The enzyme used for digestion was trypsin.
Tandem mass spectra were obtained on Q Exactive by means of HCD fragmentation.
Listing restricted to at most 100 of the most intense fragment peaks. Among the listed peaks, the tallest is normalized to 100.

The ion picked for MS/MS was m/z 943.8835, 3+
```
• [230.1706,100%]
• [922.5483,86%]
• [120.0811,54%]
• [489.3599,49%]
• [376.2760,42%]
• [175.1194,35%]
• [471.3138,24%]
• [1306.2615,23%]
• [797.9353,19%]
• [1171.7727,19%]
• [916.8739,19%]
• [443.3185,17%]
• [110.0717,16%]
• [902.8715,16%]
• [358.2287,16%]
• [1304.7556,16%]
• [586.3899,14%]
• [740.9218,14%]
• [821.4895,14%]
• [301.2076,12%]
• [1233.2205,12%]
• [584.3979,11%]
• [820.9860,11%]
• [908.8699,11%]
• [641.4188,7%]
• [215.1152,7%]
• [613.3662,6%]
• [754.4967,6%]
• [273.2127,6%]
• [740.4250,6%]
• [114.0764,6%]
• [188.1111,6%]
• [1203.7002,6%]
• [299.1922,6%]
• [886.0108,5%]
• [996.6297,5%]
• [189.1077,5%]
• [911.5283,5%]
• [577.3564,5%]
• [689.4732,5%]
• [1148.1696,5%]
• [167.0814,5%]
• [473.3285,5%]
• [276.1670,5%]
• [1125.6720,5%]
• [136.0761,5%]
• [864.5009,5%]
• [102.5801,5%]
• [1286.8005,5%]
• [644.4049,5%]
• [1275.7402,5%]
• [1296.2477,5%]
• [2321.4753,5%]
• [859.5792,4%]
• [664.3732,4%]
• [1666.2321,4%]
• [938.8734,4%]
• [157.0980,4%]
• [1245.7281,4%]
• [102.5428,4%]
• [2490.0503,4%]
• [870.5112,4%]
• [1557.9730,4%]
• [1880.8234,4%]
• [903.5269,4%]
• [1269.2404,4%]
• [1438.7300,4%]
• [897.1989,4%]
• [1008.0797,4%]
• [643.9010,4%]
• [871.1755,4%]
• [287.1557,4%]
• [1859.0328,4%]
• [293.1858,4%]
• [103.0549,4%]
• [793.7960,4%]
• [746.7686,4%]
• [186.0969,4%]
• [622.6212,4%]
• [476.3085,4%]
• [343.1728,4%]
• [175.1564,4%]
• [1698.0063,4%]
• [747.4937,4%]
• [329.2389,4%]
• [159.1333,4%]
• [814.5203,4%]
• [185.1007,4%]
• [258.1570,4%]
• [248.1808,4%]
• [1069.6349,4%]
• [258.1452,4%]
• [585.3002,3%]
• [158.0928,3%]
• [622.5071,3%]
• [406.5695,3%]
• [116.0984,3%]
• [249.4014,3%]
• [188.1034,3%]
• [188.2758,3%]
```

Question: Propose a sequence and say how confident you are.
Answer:
1. (tmt)-AGLLGLLEEM(ox)RDDK(tmt)LAQLITR (firm, 99%)

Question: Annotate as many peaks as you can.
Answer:
ion	m/z
y1-NH3	158.09
y1	175.12
intact tag	230.17
y2-H2O	258.16
a1	273.21
y2	276.17
b1	301.21
b2	358.23
a3	443.32
b3	471.31
b4	584.40
y8²⁺	586.39
y5-NH3	613.37
b5	641.42
y9²⁺	643.90
y9²⁺ isotope	644.40
b6	754.50
y7	814.52
precursor-CH4SO³⁺	922.55
b8	996.63
b9	1125.67
y8	1171.77
y9	1286.80

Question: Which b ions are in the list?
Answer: b1, b2, b3, b4, b5, b6, b8 and b9.

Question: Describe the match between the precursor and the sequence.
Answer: From the calculated m/z, 943.8806, an error of +3.1 ppm follows.

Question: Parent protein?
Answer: Myosin-2 (Myh2, G3UW82), residues 774 to 794; it is shared, with other genes numbering 1.